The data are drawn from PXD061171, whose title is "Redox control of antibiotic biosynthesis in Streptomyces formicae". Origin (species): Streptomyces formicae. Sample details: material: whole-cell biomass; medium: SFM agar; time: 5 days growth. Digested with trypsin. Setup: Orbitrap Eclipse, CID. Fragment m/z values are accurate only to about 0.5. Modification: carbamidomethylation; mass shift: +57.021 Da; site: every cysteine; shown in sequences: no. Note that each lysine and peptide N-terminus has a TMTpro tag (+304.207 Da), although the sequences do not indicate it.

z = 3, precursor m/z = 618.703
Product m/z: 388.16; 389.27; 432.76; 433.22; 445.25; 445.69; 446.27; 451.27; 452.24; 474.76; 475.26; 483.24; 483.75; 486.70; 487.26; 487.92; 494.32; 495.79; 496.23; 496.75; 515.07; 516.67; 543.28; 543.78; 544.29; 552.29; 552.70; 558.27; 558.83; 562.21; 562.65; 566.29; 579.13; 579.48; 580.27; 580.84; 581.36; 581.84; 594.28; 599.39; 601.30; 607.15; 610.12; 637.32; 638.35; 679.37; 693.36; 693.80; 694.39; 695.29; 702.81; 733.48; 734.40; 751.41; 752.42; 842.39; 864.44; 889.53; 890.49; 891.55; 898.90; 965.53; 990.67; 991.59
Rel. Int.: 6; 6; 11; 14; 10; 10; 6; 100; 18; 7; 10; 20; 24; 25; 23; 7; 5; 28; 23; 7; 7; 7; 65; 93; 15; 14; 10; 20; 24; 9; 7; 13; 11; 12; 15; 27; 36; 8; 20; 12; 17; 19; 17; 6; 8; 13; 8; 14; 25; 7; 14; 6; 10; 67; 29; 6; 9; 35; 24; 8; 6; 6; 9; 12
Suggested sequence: VAFGPITLGDQK
Confidence: confident
Bonds covered: 8 of 11
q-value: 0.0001
From protein: Pseudouridine synthase (KY5_1668c, A0A291Q5A6)
Protein positions: 351-362
Ions assigned:
y1	451.27
y4	751.41
b8-H2O^2	543.28
b6	889.53
y4 iso1	752.42
b7^2	495.79
b9^2	580.84
y3	694.39
b6 iso1	890.49
y6^2	483.24
y1 iso1	452.24
b8^2	552.29
b4	679.37
y2 or y8-H2O^2	579.48
b6^2	445.25
y4-NH3	734.40
b2	475.26
y5	864.44
b7	990.67
b10^2	638.35
b11-H2O^2	693.36
y3 iso1	695.29
y6	965.53
y4-H2O	733.48